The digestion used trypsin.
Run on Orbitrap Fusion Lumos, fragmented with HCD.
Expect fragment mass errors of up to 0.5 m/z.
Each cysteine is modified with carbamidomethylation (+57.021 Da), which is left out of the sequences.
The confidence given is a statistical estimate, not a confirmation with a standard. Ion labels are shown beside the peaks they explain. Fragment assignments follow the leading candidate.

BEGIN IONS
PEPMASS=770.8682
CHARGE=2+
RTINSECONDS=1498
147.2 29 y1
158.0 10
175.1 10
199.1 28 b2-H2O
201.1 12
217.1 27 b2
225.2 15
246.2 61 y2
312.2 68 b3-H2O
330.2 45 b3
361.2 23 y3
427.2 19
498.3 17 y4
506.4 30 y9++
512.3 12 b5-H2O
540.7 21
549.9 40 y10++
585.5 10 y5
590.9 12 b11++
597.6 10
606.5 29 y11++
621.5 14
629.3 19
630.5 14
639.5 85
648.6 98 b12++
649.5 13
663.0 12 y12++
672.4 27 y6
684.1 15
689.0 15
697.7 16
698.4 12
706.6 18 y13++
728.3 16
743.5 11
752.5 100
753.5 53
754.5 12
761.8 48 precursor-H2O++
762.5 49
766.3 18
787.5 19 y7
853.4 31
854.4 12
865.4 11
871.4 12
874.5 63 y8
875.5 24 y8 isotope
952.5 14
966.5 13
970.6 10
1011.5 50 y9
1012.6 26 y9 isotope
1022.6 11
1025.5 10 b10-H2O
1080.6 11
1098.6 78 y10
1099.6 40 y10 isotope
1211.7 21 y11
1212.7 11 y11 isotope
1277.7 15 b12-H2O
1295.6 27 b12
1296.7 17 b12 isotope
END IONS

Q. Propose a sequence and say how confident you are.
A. ESLLSHSDSSHDVK
Estimated confidence: 99%
Other candidates: -

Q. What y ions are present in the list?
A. y1, y2, y3, y4, y5, y6, y7, y8, y9, y10, y11, y12 and y13.

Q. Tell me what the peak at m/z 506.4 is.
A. The signal at m/z 506.4 is annotated y9++: the last 9 residues (HSDSSHDVK), charge 2+.

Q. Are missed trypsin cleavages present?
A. Zero.